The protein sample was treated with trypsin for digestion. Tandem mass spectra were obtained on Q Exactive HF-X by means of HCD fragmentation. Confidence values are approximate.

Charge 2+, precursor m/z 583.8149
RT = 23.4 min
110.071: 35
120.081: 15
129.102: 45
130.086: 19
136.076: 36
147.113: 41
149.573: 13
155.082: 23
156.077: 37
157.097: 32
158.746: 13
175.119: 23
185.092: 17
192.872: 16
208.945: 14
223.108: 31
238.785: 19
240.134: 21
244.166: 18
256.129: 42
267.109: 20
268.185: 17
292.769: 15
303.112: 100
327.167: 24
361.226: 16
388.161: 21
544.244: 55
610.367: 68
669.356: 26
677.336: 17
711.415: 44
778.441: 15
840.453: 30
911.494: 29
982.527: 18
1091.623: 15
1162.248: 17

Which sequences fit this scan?
1. SPAAETPPLQR [firm]

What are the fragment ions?
y1 = 175.119; y5 = 610.367; y6 = 711.415; y7 = 840.453; y8 = 911.494; y9 = 982.527; b2 = 185.092; b3 = 256.129; b4 = 327.167; a2 = 157.097; internal PAA = 240.134

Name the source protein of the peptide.
Epidermal growth factor receptor kinase substrate 8-like protein 1 (EPS8L1, Q8TE68), residues 182 to 192.

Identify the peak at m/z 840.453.
The peak at m/z 840.453 is y7: the last 7 residues (ETPPLQR), charge 1+.

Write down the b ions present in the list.
b2, b3 and b4.